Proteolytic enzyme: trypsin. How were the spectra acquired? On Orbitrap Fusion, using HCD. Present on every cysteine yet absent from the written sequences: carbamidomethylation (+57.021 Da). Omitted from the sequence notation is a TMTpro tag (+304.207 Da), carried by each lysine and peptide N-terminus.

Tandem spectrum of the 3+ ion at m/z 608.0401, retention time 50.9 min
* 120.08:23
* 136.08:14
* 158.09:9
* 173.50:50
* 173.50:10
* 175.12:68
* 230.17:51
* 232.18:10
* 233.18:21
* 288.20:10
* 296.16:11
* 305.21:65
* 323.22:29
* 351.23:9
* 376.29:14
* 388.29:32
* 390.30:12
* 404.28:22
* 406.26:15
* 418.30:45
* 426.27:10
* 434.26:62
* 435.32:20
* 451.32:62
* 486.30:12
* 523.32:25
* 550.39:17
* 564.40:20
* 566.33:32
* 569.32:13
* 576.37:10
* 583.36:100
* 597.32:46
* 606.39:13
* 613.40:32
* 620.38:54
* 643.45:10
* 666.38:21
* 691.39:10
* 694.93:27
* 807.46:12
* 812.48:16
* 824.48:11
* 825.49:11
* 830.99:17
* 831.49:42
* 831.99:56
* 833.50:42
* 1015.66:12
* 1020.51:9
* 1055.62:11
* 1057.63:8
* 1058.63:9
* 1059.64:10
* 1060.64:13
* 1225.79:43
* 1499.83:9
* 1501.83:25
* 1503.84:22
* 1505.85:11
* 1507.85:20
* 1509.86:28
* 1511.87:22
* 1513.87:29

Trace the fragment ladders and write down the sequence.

The precursor's neutral mass is 1821.098 Da, given m/z 608.0401 and charge 3+.

y fragments, read from the C-terminus, starting with one water and one proton (19.018):
y1 175.12: +156.10 = R
y2 288.20: +113.08 = L/I
y4 486.30: +198.10 = perhaps P + T (order unknown)
y5 583.36: +97.06 = P
y6 1015.66: +432.30 = K(+304.21)
y8 1225.79: +210.13 = perhaps L/I + P (order unknown)
What is left from the last y ion to MH+: 596.32 = perhaps E + Y, after taking off the terminal +304.21 (order unknown)

b series | from N-terminus | start H+ (1.007):
b1 434.26: +433.25 = E with the terminal +304.21
b2 597.32: +163.06 = Y
b4 807.46: +210.14 = perhaps L/I + P (order unknown)

What the steps support is EY(210.14 Da)KP(198.10 Da)LR; they leave the rest open. L = Leu or Ile.

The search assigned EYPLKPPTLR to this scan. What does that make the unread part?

210.14 Da is PL, whose residues add up to 210.137.
198.10 Da is PT, whose residues add up to 198.100.
Calculated mass 1821.101 Da; observed 1821.098 Da.

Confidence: almost certain
Peak labels: imm. Y at 136.08, y1-NH3 at 158.09, y1 at 175.12, y2 at 288.20, internal-PPT at 296.16, intact tag at 305.21, a1 at 406.26, b1 at 434.26, y4 at 486.30, y5-NH3 at 566.33, a2 at 569.32, y5 at 583.36, b2 at 597.32, y8++ at 613.40, b5++ at 620.38, internal-PLK at 643.45, a3 at 666.38, y9++ at 694.93, b4 at 807.46, y6 at 1015.66, y8 at 1225.79